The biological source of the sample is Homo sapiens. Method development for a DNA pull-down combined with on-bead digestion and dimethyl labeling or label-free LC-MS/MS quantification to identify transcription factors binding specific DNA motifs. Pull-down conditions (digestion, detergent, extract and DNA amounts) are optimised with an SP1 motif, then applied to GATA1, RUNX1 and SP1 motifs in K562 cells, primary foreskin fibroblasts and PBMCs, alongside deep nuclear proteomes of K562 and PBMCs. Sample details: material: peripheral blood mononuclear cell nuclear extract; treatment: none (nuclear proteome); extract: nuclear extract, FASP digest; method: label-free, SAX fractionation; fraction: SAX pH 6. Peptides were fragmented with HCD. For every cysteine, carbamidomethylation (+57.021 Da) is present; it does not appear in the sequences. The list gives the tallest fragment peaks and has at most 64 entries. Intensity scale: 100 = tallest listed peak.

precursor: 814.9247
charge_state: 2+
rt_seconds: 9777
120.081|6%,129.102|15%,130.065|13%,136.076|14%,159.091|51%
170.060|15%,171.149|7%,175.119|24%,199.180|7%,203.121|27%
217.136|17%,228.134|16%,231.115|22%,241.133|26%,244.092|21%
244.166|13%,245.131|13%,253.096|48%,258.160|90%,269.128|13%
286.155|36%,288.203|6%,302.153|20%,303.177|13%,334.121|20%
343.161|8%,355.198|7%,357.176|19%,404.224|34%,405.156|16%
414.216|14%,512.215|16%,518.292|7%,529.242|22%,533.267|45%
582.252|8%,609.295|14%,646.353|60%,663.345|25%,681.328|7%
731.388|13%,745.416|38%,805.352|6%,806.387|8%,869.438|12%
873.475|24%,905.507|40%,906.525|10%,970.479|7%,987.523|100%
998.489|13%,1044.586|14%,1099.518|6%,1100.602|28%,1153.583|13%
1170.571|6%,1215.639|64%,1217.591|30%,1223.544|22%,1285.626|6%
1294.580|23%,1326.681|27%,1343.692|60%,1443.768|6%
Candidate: WVQDINQVLETQR (0.99)
Modified residues: none
Theoretical neutral mass: 1627.8318 Da
Precursor error: +1.9 ppm
Explained intensity: 58%
Observed mass: 1627.835 Da
Peak labels:
- 175.119: y1+
- 303.177: y2+
- 404.224: y3+
- 533.267: y4+
- 646.353: y5+
- 745.416: y6+
- 873.475: y7+
- 987.523: y8+
- 1100.602: y9+
- 1215.639: y10+
- 1343.692: y11+
- 286.155: b2+
- 414.216: b3+
- 529.242: b4+
- 1326.681: b11+
- 663.345: y11-H2O++
- 512.215: b4-NH3+
- 258.160: a2+
- 228.134: VQ internal
- 244.092: QD internal
- 343.161: VQD internal
- 357.176: QDI internal
- 159.091: imm W